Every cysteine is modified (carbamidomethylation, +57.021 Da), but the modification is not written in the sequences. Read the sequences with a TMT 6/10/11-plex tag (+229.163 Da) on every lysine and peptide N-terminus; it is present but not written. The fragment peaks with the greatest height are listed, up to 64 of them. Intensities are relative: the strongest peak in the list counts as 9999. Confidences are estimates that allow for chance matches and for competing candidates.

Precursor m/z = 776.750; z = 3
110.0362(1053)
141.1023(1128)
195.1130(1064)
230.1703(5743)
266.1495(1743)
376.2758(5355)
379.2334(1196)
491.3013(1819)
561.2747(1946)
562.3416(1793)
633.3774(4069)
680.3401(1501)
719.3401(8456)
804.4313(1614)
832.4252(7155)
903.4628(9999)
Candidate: ESDTGLAPPALWDLAADK (very likely)
Modified residues: only the fixed ones | Molecular formula: C99[13C]8H168N22[15N]2O33 | Theoretical neutral mass: 2327.2415 Da | Bond coverage: 8 of 17 | Protein: 26S proteasome regulatory subunit 7 (psmc2, Q7T3B1)
Interpreted peaks: 376.2758 (y1), 491.3013 (y2), 562.3416 (y3), 633.3774 (y4), 561.2747 (b3), 719.3401 (b5), 832.4252 (b6), 903.4628 (b7), 804.4313 (a6), 195.1130 (internal PP), 266.1495 (internal APP), 379.2334 (internal LAPP), 680.3401 (internal PPALWD), 230.1703 (tag ion)

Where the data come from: Sampled organism(s): Danio rerio. Conditions of this sample: material: testis; time: 21 days exposure. Digest: trypsin. The instrument in this experiment was Q Exactive.